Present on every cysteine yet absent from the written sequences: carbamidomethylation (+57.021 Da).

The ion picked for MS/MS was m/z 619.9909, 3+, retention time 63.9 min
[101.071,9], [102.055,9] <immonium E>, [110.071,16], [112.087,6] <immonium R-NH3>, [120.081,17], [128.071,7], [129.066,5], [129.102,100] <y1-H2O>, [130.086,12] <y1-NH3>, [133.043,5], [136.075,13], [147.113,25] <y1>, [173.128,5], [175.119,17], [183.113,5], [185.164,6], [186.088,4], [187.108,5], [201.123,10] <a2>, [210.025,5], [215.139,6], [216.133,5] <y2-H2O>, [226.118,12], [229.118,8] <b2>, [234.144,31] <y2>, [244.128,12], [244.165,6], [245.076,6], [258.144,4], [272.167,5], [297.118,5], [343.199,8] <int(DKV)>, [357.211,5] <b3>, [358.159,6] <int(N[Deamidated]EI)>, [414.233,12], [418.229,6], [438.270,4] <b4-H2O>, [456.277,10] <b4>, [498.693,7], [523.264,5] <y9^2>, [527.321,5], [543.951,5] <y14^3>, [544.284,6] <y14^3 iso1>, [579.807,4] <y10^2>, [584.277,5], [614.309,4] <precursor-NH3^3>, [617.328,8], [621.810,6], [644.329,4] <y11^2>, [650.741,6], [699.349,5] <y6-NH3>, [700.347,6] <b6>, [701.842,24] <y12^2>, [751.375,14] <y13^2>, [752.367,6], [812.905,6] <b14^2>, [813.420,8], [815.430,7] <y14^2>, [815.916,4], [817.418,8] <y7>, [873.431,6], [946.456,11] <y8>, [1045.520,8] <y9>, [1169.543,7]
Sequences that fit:
1. IDKVN[Deamidated]EIVETNRPDSK - 99%
Mods: deamidation on N5
Calculated monoisotopic mass: 1856.9480 Da
Precursor mass error: +1.6 ppm
Bonds covered: 10 of 15
Order taken from the database: I1-D2, T10-D14

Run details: The biological material was derived from Homo sapiens. CD34+ peripheral blood cells expanded and differentiated to CFU-E, growth-factor deprived, lysed in RIPA buffer; whole-cell lysate digested, fractionated, label-free LC-MS/MS on Q Exactive; proteomic ruler copy numbers. The digest was prepared with trypsin. Fragmentation technique: HCD.